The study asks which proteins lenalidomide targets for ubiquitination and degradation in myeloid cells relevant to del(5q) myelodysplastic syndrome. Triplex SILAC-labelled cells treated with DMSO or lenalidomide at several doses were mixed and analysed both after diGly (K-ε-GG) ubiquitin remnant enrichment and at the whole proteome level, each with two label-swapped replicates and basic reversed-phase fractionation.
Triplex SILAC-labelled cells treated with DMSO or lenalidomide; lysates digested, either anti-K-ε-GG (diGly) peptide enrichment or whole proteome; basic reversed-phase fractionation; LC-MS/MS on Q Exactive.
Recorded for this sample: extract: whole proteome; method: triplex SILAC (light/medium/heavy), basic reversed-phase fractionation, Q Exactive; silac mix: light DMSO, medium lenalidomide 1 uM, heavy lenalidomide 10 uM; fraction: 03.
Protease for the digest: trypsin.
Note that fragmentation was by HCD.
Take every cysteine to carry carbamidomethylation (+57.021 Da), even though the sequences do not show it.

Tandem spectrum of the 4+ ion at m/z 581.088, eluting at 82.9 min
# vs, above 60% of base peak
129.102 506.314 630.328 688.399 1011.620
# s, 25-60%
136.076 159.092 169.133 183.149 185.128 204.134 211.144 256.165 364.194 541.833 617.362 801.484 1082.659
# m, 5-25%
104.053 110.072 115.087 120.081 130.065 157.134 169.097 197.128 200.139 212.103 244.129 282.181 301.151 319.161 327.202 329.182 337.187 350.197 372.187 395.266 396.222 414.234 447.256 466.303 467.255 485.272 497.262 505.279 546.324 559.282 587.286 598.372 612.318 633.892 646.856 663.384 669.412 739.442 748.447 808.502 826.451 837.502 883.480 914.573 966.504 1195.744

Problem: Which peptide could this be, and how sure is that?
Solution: AKEMGLPVGTAAIAPIIAAVKDGK
Conf.: 99%

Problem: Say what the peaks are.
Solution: 204.13 y2, 319.16 y3, 447.26 y4, 546.32 y5, 617.36 y6, 688.40 y7, 801.48 y8, 914.57 y9, 1011.62 y10, 506.31 y10^2, 1082.66 y11, 541.83 y11^2, 1195.74 y12, 598.37 y12^2, 633.89 y13^2, 669.41 y14^2, 748.45 y16^2, 200.14 b2, 329.18 b3, 630.33 b6, 364.19 b7^2, 826.45 b8, 129.10 y1-H2O, 301.15 y3-H2O, 739.44 y16-H2O^2, 837.50 y18-H2O^2, 612.32 b6-H2O, 966.50 b10-H2O, 646.86 b14-H2O^2, 157.13 internal AI-CO, 169.10 internal AP, 169.13 internal PV-CO, 183.15 internal LP-CO, 185.13 internal AI, 197.13 internal PV, 211.14 internal LP, 244.13 internal KD, 256.17 internal AAI, 282.18 internal IAP, 327.20 internal AAIA, 395.27 internal IAPI, 414.23 internal AVKD, 466.30 internal PIIAA, 104.05 immonium M

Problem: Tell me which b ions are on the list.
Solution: b2, b3, b6, b7 and b8.

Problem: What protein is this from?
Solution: Zinc phosphodiesterase ELAC protein 2 (ELAC2, Q9BQ52), residues 259 to 282.

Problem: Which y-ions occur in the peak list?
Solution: y2, y3, y4, y5, y6, y7, y8, y9, y10, y11, y12, y13, y14 and y16.